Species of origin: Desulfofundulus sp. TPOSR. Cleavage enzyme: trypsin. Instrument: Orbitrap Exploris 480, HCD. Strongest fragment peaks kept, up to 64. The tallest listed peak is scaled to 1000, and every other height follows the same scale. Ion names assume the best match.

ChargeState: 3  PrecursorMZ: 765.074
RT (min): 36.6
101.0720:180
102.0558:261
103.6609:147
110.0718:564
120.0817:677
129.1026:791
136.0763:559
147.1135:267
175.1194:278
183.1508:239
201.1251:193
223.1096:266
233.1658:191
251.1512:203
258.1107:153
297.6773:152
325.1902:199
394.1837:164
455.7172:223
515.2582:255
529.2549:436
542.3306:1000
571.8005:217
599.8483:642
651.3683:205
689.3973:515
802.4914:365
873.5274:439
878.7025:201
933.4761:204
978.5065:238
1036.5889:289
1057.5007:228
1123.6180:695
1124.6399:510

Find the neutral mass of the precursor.
2292.200 Da, i.e. (m/z − 1.00728) × 3.

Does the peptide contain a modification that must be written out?
No modification to report.

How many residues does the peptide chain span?
Its length is 20 residues.

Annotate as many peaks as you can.
* 101.0720 = immonium Q
* 102.0558 = immonium E
* 110.0718 = immonium H
* 120.0817 = immonium F
* 129.1026 = y1-H2O
* 136.0763 = immonium Y
* 147.1135 = y1
* 201.1251 = y2-NH3
* 251.1512 = b2
* 325.1902 = int(PQV)
* 455.7172 = b8²⁺
* 529.2549 = b9²⁺
* 542.3306 = y5
* 689.3973 = y6
* 802.4914 = y7
* 873.5274 = y8
* 1036.5889 = y9
* 1057.5007 = b9
* 1123.6180 = y10

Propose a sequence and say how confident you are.
HLAKSEEDFISYALFPQVAK, probability 0.99

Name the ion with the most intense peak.
m/z 542.3306 = y5; the last 5 residues (PQVAK), charge 1+.

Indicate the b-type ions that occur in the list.
b2, b8 and b9.

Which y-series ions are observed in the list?
y1, y5, y6, y7, y8, y9 and y10.

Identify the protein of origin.
Oxaloacetate decarboxylase, alpha subunit (SAMN02745219_01775, A0A1M6GL86, Desulfofundulus thermosubterraneus), residues 415 to 434.